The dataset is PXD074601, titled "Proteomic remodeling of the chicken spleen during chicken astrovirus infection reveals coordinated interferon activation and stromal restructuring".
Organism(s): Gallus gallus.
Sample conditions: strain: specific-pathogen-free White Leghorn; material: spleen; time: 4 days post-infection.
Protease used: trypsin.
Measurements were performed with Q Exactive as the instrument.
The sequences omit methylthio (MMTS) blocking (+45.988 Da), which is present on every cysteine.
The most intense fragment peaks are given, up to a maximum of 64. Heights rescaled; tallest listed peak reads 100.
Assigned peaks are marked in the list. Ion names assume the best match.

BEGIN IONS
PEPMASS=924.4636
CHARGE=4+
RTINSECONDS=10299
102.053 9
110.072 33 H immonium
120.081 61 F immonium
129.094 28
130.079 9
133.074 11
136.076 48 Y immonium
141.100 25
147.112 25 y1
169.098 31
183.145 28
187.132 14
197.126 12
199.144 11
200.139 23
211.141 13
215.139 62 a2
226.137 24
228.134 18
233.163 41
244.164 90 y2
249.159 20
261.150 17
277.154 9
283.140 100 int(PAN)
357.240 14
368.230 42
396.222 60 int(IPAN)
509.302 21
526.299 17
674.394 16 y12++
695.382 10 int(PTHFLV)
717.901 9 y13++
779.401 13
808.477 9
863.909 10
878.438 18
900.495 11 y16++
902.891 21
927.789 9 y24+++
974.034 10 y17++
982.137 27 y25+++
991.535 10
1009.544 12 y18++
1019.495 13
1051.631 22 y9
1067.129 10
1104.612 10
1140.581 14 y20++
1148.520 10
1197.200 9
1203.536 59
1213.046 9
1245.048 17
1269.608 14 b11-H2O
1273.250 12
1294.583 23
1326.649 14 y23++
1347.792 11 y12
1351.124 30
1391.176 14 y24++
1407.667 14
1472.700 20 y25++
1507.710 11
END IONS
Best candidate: EIPANIIYEDEQCLAFHDISPQAPTHFLVIPK
Est. probability: 0.90
Mods: only the fixed ones; Calculated monoisotopic mass: 3693.8211 Da; Backbone bonds with an ion: 12 of 31; From protein: Protein kinase C inhibitor (chPKCI, Q9I882); Position in protein: 26-57; Organism: Gallus gallus; Stretches of unproven order: E1-I7, D10-Q12, C13-L14, H17-I19, P21-A23, P24-I30